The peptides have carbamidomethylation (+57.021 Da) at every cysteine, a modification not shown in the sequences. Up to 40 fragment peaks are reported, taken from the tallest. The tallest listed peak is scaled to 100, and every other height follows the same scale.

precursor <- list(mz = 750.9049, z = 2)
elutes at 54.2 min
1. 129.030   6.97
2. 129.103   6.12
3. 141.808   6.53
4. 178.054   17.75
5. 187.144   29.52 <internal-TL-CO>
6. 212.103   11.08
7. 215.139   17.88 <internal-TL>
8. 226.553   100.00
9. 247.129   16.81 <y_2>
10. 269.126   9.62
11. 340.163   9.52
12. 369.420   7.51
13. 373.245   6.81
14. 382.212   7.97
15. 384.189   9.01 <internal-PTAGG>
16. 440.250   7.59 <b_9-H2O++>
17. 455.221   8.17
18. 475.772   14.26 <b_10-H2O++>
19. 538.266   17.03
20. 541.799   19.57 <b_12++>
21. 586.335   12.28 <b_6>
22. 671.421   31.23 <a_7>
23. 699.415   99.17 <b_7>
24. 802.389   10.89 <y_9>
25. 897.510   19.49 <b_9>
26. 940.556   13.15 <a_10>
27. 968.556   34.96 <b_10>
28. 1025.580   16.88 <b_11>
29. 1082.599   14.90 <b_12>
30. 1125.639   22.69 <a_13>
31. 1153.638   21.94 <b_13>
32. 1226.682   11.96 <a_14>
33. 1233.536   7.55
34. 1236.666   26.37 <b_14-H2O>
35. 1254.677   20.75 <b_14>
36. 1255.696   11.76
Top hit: RALSGTLPTAGGATLD (prob. 0.99)
Modified residues: none
Formula: C63H109N19O23
Calculated monoisotopic mass: 1499.7944 Da
Intensity explained: 67%
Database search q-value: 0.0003
Protein match: Peptidase S8 (CBS1_04240, A0ABX5QRB4)
Species: Fervidobacterium changbaicum
Order not fixed by the main ion series: R1-T6, P8-T9, L15-D16

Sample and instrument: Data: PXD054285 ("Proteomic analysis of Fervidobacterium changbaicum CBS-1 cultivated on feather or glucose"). The sample is from Fervidobacterium changbaicum. enzyme=trypsin. Measured on Orbitrap Exploris 480.